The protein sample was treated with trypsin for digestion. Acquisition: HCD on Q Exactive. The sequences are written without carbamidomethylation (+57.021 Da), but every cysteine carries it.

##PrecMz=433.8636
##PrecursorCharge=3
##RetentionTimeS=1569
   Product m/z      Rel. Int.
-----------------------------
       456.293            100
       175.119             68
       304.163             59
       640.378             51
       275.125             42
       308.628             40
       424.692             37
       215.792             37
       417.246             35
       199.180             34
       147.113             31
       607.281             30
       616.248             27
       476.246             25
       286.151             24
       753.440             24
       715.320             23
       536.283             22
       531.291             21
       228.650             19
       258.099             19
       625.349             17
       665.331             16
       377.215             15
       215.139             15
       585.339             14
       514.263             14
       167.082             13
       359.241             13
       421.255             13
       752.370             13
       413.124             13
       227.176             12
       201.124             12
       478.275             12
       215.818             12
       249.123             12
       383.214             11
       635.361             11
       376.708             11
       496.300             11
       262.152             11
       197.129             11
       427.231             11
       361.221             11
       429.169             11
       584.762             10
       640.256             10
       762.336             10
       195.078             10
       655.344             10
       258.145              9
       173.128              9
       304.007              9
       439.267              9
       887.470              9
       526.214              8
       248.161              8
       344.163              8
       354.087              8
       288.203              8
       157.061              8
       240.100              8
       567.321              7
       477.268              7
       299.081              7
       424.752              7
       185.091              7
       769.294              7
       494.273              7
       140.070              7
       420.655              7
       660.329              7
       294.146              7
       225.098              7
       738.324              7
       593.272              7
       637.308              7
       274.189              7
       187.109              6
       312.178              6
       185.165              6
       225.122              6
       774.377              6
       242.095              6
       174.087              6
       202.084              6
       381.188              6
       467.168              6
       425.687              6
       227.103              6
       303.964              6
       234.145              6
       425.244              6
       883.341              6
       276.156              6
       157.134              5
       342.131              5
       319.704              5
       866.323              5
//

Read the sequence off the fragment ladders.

Converting the precursor at m/z 433.8636 (3+) to neutral mass gives 1298.569 Da.

y series from the C-terminal end, starting value H2O + H+ (19.018):
y1 175.119: +156.101 = R
y2 304.163: +129.044 = E
y3 417.246: +113.083 = L/I
y4 531.291: +114.045 = N
y5 660.329: +129.038 = E
y6 774.377: +114.048 = N
y7 887.470: +113.093 = L/I
The last y ion falls 412.11 short of MH+, which corresponds to unidentified residues

Take a proton (1.007) as the start and read the b series from the N-terminus:
b? 413.124: +412.117 = unidentified residues
b? 526.214: +113.090 = L/I
b? 640.256: +114.042 = N
b? 769.294: +129.038 = E
b? 883.341: +114.047 = N
Step from the final b ion to the whole peptide (MH+ - H2O): 398.22 = unidentified residues

Sequence with mass gaps: [412.117 Da]LNENLER. Any L could be I.

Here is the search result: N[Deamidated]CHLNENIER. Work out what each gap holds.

N[Deamidated]C[Carbamidomethyl]H weighs 412.117, for the gap of 412.117.
Total: 1298.567 Da calculated, 1298.569 Da from the precursor.

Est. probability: 0.95
Peak labels: y(1) = 175.119 | y(2) = 304.163 | y(3) = 417.246 | y(4) = 531.291 | y(5) = 660.329 | y(6) = 774.377 | y(7) = 887.470 | b(3) = 413.124 | b(4) = 526.214 | b(5) = 640.256 | b(6) = 769.294 | b(7) = 883.341 | y(2)-H2O = 286.151 | y(4)-NH3 = 514.263 | b(7)-NH3 = 866.323